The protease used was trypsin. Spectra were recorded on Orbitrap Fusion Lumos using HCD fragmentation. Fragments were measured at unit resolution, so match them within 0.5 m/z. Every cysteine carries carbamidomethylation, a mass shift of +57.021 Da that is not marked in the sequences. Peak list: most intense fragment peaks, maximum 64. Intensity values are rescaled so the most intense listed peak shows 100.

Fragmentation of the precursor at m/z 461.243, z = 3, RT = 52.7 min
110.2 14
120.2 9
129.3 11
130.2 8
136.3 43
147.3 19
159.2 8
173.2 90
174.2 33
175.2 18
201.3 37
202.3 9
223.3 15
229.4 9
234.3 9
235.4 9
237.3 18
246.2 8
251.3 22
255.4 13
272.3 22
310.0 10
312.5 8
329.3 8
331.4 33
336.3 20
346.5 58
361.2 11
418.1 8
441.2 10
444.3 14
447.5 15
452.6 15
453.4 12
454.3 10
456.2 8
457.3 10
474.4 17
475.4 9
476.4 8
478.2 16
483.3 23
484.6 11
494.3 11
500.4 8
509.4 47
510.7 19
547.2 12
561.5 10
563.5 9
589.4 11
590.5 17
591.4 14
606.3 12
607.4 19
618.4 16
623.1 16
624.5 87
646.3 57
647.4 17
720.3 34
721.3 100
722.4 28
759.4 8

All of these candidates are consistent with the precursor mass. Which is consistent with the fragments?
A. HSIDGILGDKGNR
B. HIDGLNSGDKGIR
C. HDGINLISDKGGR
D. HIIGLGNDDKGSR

Chosen: A (HSIDGILGDKGNR).

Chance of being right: 98%
Interpreted peaks: y(4) at 474.4 | y(5) at 589.4 | y(6) at 646.3 | y(7) at 759.4 | y(12)^2 at 623.1 | b(6)^2 at 312.5 | y(2)-17 at 272.3 | y(3)-17 at 329.3 | y(3) or b(10)^3 at 346.5 | immonium H at 110.2 | y(6)+i at 647.4